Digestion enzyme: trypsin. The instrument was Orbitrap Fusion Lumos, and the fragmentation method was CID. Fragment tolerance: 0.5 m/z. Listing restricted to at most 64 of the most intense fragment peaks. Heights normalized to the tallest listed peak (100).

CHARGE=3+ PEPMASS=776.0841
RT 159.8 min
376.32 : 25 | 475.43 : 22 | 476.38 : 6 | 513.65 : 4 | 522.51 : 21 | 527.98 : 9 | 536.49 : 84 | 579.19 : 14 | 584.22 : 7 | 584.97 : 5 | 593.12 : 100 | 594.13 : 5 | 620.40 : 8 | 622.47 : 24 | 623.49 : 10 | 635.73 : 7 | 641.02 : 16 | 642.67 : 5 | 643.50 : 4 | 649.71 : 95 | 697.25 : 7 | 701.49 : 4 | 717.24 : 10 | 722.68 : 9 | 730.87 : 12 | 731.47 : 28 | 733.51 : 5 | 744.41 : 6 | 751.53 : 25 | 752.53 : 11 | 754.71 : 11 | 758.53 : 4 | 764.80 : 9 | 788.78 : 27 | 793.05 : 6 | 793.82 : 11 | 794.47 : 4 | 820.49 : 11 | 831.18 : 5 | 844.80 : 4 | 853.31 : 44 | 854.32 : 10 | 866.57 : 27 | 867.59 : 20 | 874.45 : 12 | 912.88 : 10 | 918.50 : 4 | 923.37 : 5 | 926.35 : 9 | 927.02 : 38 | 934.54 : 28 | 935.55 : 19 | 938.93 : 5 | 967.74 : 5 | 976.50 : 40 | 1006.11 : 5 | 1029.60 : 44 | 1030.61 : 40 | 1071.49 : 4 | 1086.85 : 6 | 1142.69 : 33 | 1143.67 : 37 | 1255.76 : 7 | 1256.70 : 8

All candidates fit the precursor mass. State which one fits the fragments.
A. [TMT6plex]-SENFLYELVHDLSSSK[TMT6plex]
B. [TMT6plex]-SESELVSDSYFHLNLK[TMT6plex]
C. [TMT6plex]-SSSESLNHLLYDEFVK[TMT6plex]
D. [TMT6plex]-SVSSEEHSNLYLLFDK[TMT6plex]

Final answer: C, [TMT6plex]-SSSESLNHLLYDEFVK[TMT6plex].

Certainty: 99%
Assigned peaks:
y2 475.43
y3 622.47
y4 751.53
y5 866.57
y6 1029.60
y7 1142.69
y8 1255.76
b4 620.40
b6 820.49
b7 934.54
b8 1071.49
b8^2 536.49
b9^2 593.12
b10^2 649.71
b11^2 730.87
b12^2 788.78
b13^2 853.31
b14^2 926.35
y4-H2O 733.51
y1 or a2 376.32
y2+i 476.38
y3+i 623.49
y4+i 752.53
b7+i 935.55